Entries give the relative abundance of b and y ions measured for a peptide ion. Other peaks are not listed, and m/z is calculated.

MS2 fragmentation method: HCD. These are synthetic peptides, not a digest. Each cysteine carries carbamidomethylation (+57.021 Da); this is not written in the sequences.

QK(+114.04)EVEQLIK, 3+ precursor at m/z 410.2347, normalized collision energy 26
147.113   85 y1
186.106   4 b2^2
187.144   2 y3^2
250.627   5 b3^2
251.173   3 y4^2
260.197   63 y2
300.161   2 b4^2
315.695   2 y5^2
364.682   6 b5^2
365.229   3 y6^2
373.281   60 y3
428.712   4 b6^2
500.246   20 b3
501.340   85 y4
550.819   8 y8^2
599.315   15 b4
630.382   100 y5
728.357   11 b5
729.451   23 y6
856.416   8 b6
858.493   25 y7
969.500   3 b7

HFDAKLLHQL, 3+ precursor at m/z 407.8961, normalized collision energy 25
132.102   70 y1
260.160   15 y2
285.135   28 b2
376.245   19 y6^2
397.219   27 y3
400.162   95 b3
411.763   86 y7^2
471.199   26 b4
481.764   100 b8^2
510.303   17 y4
542.811   11 y9^2
545.793   19 b9^2
623.388   43 y5
825.462   15 b7

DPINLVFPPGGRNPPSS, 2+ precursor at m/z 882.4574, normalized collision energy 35
213.087   12 b2
290.135   3 y3
326.171   15 b3
387.187   14 y4
434.717   2 y9^2
440.214   39 b4
483.244   8 y10^2
553.298   52 b5
652.366   22 b6
657.331   1 y6
714.353   2 y7
771.374   4 y8
799.435   6 b7
868.427   13 y9
965.480   100 y10
1112.548   51 y11
1211.617   18 y12
1324.701   5 y13
1438.744   3 y14

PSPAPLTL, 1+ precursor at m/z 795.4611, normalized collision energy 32
185.092   17 b2
233.150   21 y2
282.145   9 b3
346.234   3 y3
353.182   45 b4
443.286   100 y4
450.235   6 b5
514.324   7 y5
563.319   9 b6
611.376   40 y6
664.366   8 b7
698.408   8 y7

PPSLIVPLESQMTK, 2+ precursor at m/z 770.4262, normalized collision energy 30
147.113   8 y1
195.113   5 b2
248.160   17 y2
282.145   8 b3
379.201   11 y3
395.229   22 b4
507.260   2 y4
508.313   38 b5
594.292   15 y5
607.381   55 b6
721.900   9 y13^2
723.334   6 y6
817.518   7 b8
836.418   3 y7
933.471   100 y8
946.561   10 b9
1032.539   36 y9
1145.623   16 y10
1161.651   8 b11
1258.708   4 y11
1292.692   5 b12
1345.740   10 y12
1393.740   2 b13
1442.792   7 y13

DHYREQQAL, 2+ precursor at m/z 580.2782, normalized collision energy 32
132.102   19 y1
203.139   13 y2
253.093   85 b2
331.198   2 y3
351.154   2 b5^2
415.183   40 b6^2
416.156   9 b3
479.212   100 b7^2
514.731   37 b8^2
522.765   10 y8^2
572.258   14 b4
701.300   10 b5
744.400   15 y6
829.359   39 b6
907.463   60 y7
957.417   19 b7
1028.454   9 b8

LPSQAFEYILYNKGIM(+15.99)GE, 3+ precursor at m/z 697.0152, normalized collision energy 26
148.060   41 y1
205.082   52 y2
211.144   8 b2
352.117   29 y3
426.235   4 b4
464.216   10 y8^2
465.201   34 y4
497.272   8 b5
520.758   14 y9^2
577.300   5 y10^2
644.340   6 b6
650.318   14 y6
723.353   15 y12^2
764.361   49 y7
773.383   39 b7
812.922   8 b14^2
869.464   9 b15^2
927.424   100 y8
936.446   98 b8
942.982   12 b16^2
971.493   5 b17^2
1040.508   61 y9
1049.530   72 b9
1153.592   6 y10
1162.614   20 b10

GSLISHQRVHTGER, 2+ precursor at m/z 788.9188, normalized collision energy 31
175.119   100 y1
258.145   21 b3
361.183   14 y3
462.231   21 y4
558.307   7 b10^2
560.292   21 y9^2
599.290   29 y5
603.808   7 y10^2
698.358   21 y6
701.863   36 b13^2
716.892   7 y12^2
723.378   14 b7
879.480   21 b8
978.548   14 b9
982.518   14 y8
1115.607   14 b10
1402.719   86 b13

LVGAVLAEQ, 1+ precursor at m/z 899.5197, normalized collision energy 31
147.076   15 y1
213.160   14 b2
270.181   13 b3
276.119   15 y2
341.218   100 b4
347.156   11 y3
440.287   52 b5
460.240   22 y4
553.371   16 b6
559.309   3 y5
624.408   9 b7
687.367   2 y7
753.451   6 b8

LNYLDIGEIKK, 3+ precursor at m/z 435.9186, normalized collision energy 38
147.113   34 y1
194.650   2 y3^2
228.134   81 b2
275.208   96 y2
287.682   7 y5^2
344.224   6 y6^2
388.292   52 y3
391.198   37 b3
401.737   4 y7^2
458.279   2 y8^2
504.282   2 b4
517.334   11 y4
574.356   100 y5
619.309   4 b5
687.440   47 y6
802.467   66 y7
915.551   25 y8

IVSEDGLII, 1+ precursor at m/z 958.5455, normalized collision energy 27
213.160   16 b2
245.186   13 y2
300.192   5 b3
429.234   6 b4
544.261   19 b5
601.283   59 b6
659.361   4 y6
714.367   100 b7
746.393   7 y7
827.451   32 b8

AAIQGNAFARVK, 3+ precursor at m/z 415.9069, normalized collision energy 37
143.081   38 b2
147.113   17 y1
246.181   9 y2
256.166   4 b3
310.698   9 y5^2
346.216   7 y6^2
402.282   18 y3
431.748   5 y8^2
473.319   100 y4
495.778   5 y9^2
620.388   94 y5
691.425   57 y6
805.468   31 y7
862.489   86 y8
990.548   20 y9

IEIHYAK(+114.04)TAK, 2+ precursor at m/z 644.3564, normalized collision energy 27
147.113   21 y1
218.150   11 y2
243.134   55 b2
319.198   12 y3
356.218   8 b3
466.751   75 y7^2
485.261   3 b7^2
493.277   31 b4
523.293   100 y8^2
561.336   11 y4
587.814   43 y9^2
632.373   43 y5
656.340   17 b5
727.377   10 b6
795.436   88 y6
932.495   69 y7
969.515   10 b7
1045.579   27 y8
1070.563   8 b8
1141.600   10 b9
1174.621   4 y9